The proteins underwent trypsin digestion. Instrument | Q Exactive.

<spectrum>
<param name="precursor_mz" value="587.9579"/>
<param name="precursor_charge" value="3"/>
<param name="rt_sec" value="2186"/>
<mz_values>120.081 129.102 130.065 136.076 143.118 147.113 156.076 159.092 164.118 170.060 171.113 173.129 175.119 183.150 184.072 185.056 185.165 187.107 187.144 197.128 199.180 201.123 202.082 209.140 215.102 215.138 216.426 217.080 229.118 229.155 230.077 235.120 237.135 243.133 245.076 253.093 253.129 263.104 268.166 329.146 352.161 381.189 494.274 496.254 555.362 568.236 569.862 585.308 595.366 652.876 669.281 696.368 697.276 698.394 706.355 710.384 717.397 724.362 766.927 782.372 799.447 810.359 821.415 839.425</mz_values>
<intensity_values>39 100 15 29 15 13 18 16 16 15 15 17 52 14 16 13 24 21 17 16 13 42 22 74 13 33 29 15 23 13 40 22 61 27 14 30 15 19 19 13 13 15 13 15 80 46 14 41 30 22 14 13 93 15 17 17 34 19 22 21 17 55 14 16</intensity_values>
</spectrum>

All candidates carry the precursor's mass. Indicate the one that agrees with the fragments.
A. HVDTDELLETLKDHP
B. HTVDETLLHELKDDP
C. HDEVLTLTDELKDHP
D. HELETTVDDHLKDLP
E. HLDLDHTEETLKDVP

Option A, HVDTDELLETLKDHP.

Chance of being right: 0.99
Ions assigned: y2 253.129; y4 496.254; y6 710.384; y7 839.425; b2 237.135; b3 352.161; b5 568.236; b6 697.276; b7 810.359; y2-H2O 235.120; y7-H2O 821.415; a2 209.140; a6 669.281; a7 782.372; KDH internal 381.189; LKDH internal 494.274